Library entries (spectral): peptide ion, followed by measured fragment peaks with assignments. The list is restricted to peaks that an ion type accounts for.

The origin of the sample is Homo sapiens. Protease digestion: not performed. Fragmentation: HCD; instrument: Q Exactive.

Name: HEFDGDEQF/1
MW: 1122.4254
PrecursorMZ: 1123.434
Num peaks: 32
110.071 35 imm. H
239.114 12 a2
240.097 5 internal EQ-H2O
258.108 5 internal EQ
267.109 79 b2
276.134 7 y2-H2O
277.117 7 internal EF
288.083 6 internal DGD
294.144 13 y2
414.177 36 b3
417.126 8 internal DGDE
430.158 5 internal GDEQ
435.151 7 internal FDGD
529.204 96 b4
586.225 17 b5
683.240 17 b6-H2O
692.251 20 y6-H2O
693.239 10 y6-NH3
701.251 100 b6
710.261 9 y6
802.298 14 a7
812.284 18 b7-H2O
830.294 79 b7
839.323 6 y7-H2O
840.308 4 y7-NH3
857.329 38 y7
930.357 10 a8
940.344 14 b8-H2O
941.332 9 b8-NH3
958.354 94 b8
986.377 9 y8
1105.420 48 p-H2O
Confidence: 0.99

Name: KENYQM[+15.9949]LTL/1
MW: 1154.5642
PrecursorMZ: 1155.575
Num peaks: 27
406.172 2 internal NYQ
507.259 2 a4
518.224 3 b4-NH3
535.254 5 b4
553.206 4 internal NYQM[+15.9949]
603.322 2 y5-H2O
621.331 3 y5
635.314 2 a5
645.298 2 b5-H2O
646.281 8 b5-NH3
663.310 12 b5
746.347 9 b6-CH4SO
793.320 3 b6-NH3
810.344 9 b6
859.431 17 b7-CH4SO
895.435 7 a7
898.432 2 y7
905.414 2 b7-H2O
906.407 5 b7-NH3
923.428 21 b7
960.479 12 b8-CH4SO
1006.472 6 b8-H2O
1007.455 3 b8-NH3
1024.479 17 b8
1091.574 100 p-CH4SO
1137.566 12 p-H2O
1138.552 9 p-NH3
Confidence: 0.99

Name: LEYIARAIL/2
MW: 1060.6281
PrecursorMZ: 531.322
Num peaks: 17
84.045 7 imm. E-H2O
86.097 100 imm. L/I
102.055 9 imm. E
132.102 30 y1
136.076 12 imm. Y
215.139 34 a2
243.134 40 b2
245.186 3 y2
406.198 6 b3
409.233 3 b7^2
543.361 18 y5
656.445 16 y6
746.420 3 b6
817.457 8 b7
819.509 45 y7
930.547 4 b8
948.552 7 y8
Confidence: 0.99

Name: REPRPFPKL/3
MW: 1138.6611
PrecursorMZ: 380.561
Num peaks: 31
84.081 11 imm. K-NH3
86.097 100 imm. L/I
102.055 3 imm. E
112.087 5 imm. R-NH3
120.081 12 imm. F
132.102 47 y1
226.155 19 internal PK
227.103 4 internal EP
254.162 4 internal PR
258.156 6 a2
260.198 2 y2
269.124 3 b2-NH3
270.155 9 b4^2
286.151 50 b2
318.683 7 b5^2
357.250 6 y3
374.558 4 p-H2O^3
374.887 19 p-NH3^3
383.703 2 b6-NH3^2
392.217 92 b6^2
419.255 9 y7-NH3^2
427.767 15 y7^2
432.232 2 b7-NH3^2
440.744 9 b7^2
496.277 11 b8-NH3^2
498.283 14 internal PRPF
504.791 79 b8^2
522.278 4 b4-NH3
539.309 2 b4
601.375 2 y5
766.405 6 b6-NH3
Confidence: 0.99

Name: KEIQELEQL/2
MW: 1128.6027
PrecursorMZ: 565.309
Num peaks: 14
84.045 16 imm. E-H2O
84.081 12 imm. K-NH3
86.097 100 imm. L/I
101.071 16 imm. Q
102.055 21 imm. E
132.102 42 y1
242.150 15 y2-H2O
243.134 22 y2-NH3
260.161 8 y2
372.175 7 y3-NH3
499.286 13 b4
628.331 14 b5
741.415 15 b6
870.457 15 b7
Confidence: 0.99

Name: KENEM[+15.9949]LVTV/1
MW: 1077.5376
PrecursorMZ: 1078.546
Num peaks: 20
84.081 11 imm. K-NH3
86.097 6 imm. L/I
391.130 5 internal NEM[+15.9949]
501.230 9 b4
504.211 7 internal NEM[+15.9949]L
584.269 11 b5-CH4SO
648.261 7 b5
697.353 14 b6-CH4SO
733.355 8 a6
743.337 3 b6-H2O
761.348 25 b6
796.420 41 b7-CH4SO
832.425 15 a7
842.410 6 b7-H2O
860.418 72 b7
897.469 11 b8-CH4SO
943.456 7 b8-H2O
961.466 24 b8
1014.548 100 p-CH4SO
1060.543 16 p-H2O
Confidence: 0.99